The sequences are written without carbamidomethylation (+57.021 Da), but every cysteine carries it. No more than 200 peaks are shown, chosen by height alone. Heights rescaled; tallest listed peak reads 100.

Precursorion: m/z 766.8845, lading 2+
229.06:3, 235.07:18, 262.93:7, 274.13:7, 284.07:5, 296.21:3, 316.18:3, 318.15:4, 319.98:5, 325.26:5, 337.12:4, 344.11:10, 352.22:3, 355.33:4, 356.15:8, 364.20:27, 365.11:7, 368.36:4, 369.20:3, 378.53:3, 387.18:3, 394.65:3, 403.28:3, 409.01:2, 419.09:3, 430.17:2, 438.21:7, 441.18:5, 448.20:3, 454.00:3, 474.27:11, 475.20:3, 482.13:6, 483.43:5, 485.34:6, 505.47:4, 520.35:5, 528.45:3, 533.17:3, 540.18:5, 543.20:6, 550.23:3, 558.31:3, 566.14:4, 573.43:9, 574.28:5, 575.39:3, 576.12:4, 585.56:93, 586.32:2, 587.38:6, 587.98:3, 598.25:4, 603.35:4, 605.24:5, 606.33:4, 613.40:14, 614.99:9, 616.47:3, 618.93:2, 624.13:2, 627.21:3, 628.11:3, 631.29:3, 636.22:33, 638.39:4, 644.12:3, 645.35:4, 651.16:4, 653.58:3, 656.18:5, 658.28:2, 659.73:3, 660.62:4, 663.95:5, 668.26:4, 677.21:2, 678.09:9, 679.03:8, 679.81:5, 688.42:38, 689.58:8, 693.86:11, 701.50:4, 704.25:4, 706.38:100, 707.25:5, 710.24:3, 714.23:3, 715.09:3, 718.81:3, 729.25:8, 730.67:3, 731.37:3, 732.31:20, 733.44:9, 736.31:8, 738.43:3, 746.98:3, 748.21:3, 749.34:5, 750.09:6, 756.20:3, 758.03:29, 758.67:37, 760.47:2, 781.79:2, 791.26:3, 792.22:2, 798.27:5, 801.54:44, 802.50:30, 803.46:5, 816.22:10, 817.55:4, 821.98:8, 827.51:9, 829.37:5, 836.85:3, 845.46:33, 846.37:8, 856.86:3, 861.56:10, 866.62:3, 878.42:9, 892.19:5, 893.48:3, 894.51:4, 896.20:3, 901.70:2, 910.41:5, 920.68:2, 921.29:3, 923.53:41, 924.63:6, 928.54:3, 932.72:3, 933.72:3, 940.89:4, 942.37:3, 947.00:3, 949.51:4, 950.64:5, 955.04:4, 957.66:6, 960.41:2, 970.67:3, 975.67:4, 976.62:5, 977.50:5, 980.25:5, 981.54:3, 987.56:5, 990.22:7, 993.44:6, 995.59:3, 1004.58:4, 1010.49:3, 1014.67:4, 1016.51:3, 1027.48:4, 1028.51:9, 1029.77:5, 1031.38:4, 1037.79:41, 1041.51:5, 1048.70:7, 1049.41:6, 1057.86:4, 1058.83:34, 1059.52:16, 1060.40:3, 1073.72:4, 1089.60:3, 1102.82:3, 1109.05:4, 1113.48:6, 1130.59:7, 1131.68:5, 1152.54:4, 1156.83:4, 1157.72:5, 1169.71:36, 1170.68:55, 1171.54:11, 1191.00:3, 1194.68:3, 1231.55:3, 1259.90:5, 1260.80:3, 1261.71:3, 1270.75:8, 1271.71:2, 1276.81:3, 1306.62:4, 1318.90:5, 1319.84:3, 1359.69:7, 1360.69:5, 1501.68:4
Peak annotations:
403.28  y3+ +EVR
474.27  y4+ +A
573.43  y5+ +V
688.42  y6+ +D
801.54  y7+ +I
957.66  y9+ +GV
1169.71  y11+ +PD
585.56  y11++
1270.75  y12+ +T
636.22  y12++
364.20  b3+ +DFT
732.31  b7+
845.46  b8+ +I
960.41  b9+ +D
1059.52  b10+ +V
1130.59  b11+ +A
558.31  b5-H2O+
827.51  b8-H2O+
1041.51  b10-H2O+
235.07  a2+
758.03  parent-H2O++
365.11  b3+ isotope
475.20  y4+ isotope
689.58  y6+ isotope
733.44  b7+ isotope
846.37  b8+ isotope
1060.40  b10+ isotope
1131.68  b11+ isotope
1271.71  y12+ isotope
First choice: DFTPDGVIDVAEVR, probability 0.99
Modified residues: none; Chemical formula: C67H105N17O24; Theoretical neutral mass: 1531.7518 Da; Mass error: +1.7 ppm; Backbone bonds with an ion: 8 of 13; Protein match: Proline--tRNA ligase (proS, U1F940); Location: 394-407; Species: Cutibacterium granulosum

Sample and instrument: The biological material was derived from Cutibacterium granulosum DSM 20700. Peptides were produced with trypsin as the protease. These are CID spectra acquired on Orbitrap Fusion Lumos. Fragment masses are of low resolution, good to about 0.5 m/z.